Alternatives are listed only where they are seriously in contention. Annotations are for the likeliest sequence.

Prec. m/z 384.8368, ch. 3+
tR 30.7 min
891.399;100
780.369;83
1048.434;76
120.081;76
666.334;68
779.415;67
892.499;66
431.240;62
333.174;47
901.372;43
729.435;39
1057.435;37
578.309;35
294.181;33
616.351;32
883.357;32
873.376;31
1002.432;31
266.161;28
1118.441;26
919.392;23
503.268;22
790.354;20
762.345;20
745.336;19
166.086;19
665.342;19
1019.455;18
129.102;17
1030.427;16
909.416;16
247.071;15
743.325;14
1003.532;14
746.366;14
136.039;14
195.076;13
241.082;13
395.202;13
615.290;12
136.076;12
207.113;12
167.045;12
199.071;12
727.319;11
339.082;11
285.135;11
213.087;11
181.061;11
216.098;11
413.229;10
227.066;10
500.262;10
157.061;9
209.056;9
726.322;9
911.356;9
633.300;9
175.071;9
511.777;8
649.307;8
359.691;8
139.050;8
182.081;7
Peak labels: {"y1": 166.086, "y2": 294.181, "y3": 431.240, "y4": 578.309, "y5": 665.342, "y5^2": 333.174, "y6": 780.369, "y7": 909.416, "y3-18": 413.229, "y7-18": 891.399, "b2-17": 227.066, "a2": 216.098, "internal SFHK": 500.262, "immonium F": 120.081}
Peptide: NEEDSFHKF - firm
PTMs: none; Elemental formula: C51H69N13O18; Precursor error: +0.2 ppm; Explained intensity: 34%; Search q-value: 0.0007; Protein match: Translation initiation factor eIF2B subunit beta (EIF2B2, P49770); Position in protein: 280-288; Measured neutral mass: 1151.489 Da

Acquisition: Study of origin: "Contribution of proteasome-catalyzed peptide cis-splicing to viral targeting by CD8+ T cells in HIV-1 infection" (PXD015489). Source organism: Homo sapiens. There was no protease digestion in this experiment. Run on Orbitrap Fusion Lumos.